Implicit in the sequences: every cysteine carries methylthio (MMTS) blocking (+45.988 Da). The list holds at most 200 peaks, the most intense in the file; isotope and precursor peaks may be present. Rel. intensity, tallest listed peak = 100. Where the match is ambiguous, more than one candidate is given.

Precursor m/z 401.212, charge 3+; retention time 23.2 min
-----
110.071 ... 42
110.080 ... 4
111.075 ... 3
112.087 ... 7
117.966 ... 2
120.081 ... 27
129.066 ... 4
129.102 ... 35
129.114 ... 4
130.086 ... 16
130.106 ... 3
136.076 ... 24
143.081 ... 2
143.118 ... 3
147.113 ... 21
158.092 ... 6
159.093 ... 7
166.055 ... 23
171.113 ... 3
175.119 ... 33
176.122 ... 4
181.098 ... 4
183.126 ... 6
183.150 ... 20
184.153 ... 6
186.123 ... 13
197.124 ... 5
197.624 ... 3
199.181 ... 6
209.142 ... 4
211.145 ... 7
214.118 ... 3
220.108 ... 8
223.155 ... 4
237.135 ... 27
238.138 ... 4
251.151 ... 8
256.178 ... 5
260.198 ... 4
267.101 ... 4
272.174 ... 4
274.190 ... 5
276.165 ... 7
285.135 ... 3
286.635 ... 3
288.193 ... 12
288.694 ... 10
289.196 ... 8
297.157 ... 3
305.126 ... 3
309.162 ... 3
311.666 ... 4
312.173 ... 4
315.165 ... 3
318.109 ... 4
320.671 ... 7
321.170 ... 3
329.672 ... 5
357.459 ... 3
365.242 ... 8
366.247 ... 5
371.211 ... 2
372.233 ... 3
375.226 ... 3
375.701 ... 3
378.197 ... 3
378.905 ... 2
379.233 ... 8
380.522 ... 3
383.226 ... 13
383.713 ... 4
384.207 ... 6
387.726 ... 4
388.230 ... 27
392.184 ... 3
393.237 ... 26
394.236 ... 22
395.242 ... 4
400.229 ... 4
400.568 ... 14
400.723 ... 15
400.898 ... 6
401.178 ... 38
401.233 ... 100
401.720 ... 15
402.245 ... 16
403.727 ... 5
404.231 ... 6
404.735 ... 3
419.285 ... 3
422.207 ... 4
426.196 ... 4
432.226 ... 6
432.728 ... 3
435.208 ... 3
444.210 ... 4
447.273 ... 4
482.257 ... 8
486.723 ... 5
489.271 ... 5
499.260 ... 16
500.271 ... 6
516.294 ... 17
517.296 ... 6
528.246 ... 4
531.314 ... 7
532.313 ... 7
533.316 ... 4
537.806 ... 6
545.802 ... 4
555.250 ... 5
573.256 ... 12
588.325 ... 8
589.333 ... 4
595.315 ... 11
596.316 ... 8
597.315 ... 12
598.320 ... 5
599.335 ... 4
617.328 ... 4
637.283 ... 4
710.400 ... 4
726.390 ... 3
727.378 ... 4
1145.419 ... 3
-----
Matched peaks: 175.12 [y1 +R], 274.19 [y2 +V], 388.23 [y3 +N], 516.29 [y4 +Q], 186.12 [b2 +GK], 315.17 [b3 +E], 444.21 [b4 +E], 573.26 [b5 +E], 158.09 [y1-NH3], 256.18 [y2-H2O], 371.21 [y3-NH3], 499.26 [y4-NH3], 297.16 [b3-H2O], 426.20 [b4-H2O], 555.25 [b5-H2O], 112.09 [imm. R-NH3], 129.11 [imm. R], 176.12 [y1 isotope], 517.30 [y4 isotope]
Likeliest peptide: GKEEELQNVR
How sure: confident
Elemental formula: C49H84N16O19 | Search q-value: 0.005 | Source protein: GRIP1-associated protein 1 (Gripap1, Q9JHZ4) | Observed mass: 1200.614 Da | Residues whose order the peaks leave open: G1-K2

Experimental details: The sample was obtained from Rattus norvegicus. Sample details: strain: BXH6 recombinant inbred; material: liver; genotype: Tuft1 nonsense mutant. Digest: trypsin. Fragmentation by HCD; spectra measured on Orbitrap Exploris 480.